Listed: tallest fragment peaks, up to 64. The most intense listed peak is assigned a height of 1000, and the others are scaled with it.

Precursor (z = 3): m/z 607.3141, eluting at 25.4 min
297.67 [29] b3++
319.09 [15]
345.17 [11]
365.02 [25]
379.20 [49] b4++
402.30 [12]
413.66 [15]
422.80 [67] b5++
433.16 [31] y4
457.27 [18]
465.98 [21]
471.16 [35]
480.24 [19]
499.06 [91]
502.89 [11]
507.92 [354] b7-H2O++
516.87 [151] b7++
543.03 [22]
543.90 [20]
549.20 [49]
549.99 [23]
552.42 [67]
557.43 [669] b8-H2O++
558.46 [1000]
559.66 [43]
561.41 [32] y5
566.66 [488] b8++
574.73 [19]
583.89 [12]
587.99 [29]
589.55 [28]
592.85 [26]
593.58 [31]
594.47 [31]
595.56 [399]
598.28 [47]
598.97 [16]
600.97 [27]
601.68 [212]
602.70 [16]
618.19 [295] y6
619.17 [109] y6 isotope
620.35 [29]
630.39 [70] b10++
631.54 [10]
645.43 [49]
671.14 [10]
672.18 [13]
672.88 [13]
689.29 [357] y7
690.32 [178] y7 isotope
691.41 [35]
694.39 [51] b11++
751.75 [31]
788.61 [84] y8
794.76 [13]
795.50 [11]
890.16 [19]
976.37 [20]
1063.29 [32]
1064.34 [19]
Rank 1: [+229.1629]-LHNYSSTVAGQNSGR
Assignment confidence: high
PTMs: a TMT 6/10/11-plex tag on the N-terminus
Molecular formula: C73[13C]4H123N24[15N]O26
Mass error: +1.6 ppm
Intensity explained: 53%
Backbone bonds with an ion: 8 of 14

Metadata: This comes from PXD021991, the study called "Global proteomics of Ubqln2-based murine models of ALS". The study covers Homo sapiens and Mus musculus. Sample conditions: material: hippocampus; tmt channels: Ubqln2 knockout and wild type littermates mixed; method: TMT10-plex SPS-MS3, Orbitrap Fusion; fraction: 9. Digestion: trypsin. Spectra were acquired by CID fragmentation. Fragment m/z values are accurate only to about 0.5.